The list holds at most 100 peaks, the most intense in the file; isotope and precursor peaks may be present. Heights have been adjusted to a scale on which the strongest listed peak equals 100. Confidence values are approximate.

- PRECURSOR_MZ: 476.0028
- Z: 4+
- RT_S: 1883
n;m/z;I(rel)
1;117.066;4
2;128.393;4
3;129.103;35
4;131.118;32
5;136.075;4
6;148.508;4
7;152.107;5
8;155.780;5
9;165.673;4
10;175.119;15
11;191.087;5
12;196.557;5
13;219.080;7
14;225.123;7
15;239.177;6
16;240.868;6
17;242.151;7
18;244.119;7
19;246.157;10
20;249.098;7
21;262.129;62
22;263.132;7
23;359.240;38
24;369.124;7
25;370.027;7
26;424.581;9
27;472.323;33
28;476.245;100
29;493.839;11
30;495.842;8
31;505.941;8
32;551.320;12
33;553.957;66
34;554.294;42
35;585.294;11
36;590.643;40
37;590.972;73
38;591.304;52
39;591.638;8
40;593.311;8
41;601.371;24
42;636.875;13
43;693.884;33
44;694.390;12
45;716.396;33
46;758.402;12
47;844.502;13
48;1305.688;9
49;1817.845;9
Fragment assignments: 553.957 (y15+++), 554.294 (y15+++ isotope), 359.240 (y3), 693.884 (y12++), 716.396 (y6), 472.323 (y4), 601.371 (y5), 175.119 (y1), 844.502 (y7), 758.402 (y13++), 551.320 (y9++), 694.390 (y12++ isotope), 246.157 (y2), 424.581 (y11+++), 505.941 (y13+++), 593.311 (b11++), 242.151 (b2), 225.123 (b2-NH3)
Interpretation: LQGSEDGLKEKN[+0.9840]EIIAR
Posterior probability: 99%
Mods: deamidation on N12 | Calculated mass: 1899.9902 Da | Precursor error: -4.2 ppm | Protein's organism: Homo sapiens | Neutral mass: 1899.982 Da

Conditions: Source species: Homo sapiens. Protein cleavage by trypsin. Fragmented by HCD.